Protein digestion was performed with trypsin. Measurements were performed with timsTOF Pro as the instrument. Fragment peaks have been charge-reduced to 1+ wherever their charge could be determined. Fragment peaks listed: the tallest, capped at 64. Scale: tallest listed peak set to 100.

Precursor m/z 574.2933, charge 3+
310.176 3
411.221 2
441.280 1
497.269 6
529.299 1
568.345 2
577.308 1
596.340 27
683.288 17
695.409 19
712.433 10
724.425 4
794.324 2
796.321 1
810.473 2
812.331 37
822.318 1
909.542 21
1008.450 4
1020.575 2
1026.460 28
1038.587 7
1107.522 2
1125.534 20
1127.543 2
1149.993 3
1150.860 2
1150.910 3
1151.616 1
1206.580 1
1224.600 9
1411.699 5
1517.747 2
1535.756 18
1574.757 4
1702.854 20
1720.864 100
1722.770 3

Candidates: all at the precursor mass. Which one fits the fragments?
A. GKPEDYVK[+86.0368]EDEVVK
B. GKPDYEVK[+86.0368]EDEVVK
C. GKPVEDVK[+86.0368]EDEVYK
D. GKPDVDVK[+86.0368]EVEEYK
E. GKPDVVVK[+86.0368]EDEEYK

(E)

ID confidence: 0.90
Peak identities:
ion	m/z
y2 +YK	310.176
y5 +DEE	683.288
y6 +E	812.331
y7 +K[+86.0368]	1026.460
y8 +V	1125.534
y9 +V	1224.600
y12 +PDV	1535.756
b5	497.269
b6 +V	596.340
b7 +V	695.409
b8 +K[+86.0368]	909.542
b9 +E	1038.587
b10++ +D	577.308
b12 +EE	1411.699
b13 +Y	1574.757
y6-H2O	794.324
y7-H2O	1008.450
y8-H2O	1107.522
y9-H2O	1206.580
y12-H2O	1517.747
b9-H2O	1020.575
a6	568.345
precursor	1720.864
PDVV internal	411.221
PDVVVK[+86.0368] internal	724.425